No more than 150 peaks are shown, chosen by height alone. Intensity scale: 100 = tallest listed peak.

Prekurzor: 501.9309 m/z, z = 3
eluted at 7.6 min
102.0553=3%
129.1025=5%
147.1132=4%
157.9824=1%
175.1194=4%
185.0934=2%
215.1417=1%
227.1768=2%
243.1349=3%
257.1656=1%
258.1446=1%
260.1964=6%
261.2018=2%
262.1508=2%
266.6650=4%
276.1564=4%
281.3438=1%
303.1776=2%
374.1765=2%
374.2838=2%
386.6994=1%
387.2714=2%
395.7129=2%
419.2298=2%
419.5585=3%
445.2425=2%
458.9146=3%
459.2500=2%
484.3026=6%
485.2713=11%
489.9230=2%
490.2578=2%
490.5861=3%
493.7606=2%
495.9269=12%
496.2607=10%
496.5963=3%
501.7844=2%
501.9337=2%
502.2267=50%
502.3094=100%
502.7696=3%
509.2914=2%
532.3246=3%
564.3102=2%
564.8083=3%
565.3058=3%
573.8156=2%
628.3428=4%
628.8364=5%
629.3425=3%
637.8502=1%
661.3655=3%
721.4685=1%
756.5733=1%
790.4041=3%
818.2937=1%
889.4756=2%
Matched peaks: 175.1194 (y1 +R); 303.1776 (y2 +Q); 532.3246 (y4 +TK); 266.6650 (y4++); 661.3655 (y5 +E); 790.4041 (y6 +E); 395.7129 (y6++); 889.4756 (y7 +V); 445.2425 (y7++); 509.2914 (y8++ +K); 458.9146 (y11+++ +TQQ); 386.6994 (y6-H2O++); 564.3102 (y9-H2O++); 564.8083 (y9-NH3++); 628.3428 (y10-H2O++); 628.8364 (y10-NH3++); 102.0553 (a1); 495.9269 (p-H2O+++); 501.9337 (p+++); 485.2713 (int(QKVE)); 459.2500 (y11+++ iso1); 496.2607 (p-H2O+++ iso1); 496.5963 (p-H2O+++ iso2); 565.3058 (y9-NH3++ iso1); 629.3425 (y10-NH3++ iso1)
Proposed peptide: ETQQKVEETKQR
Confidence: firm
Modified residues: none; Formula: C61H106N20O24; Explained intensity: 30%; Bond coverage: 8 of 11; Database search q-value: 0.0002; Protein: Nucleoid-associated protein Celly_2719 (Celly_2719, F0RAH3); Location: 14-25; Organism: Cellulophaga lytica; Precursor neutral mass: 1502.771 Da; Stretches of unproven order: T2-Q4, T9-K10

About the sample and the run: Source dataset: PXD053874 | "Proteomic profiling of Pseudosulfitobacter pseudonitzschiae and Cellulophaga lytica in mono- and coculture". The study covers Cellulophaga lytica and Pseudosulfitobacter pseudonitzschiae. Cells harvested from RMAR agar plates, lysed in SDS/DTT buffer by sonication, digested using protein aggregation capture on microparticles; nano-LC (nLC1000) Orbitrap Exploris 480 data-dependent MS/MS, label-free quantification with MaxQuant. Conditions of this sample: material: cells from agar colonies; medium: RMAR agar (1.2% agar). Protease: trypsin. The instrument in this experiment was Orbitrap Exploris 480; ions were fragmented by HCD.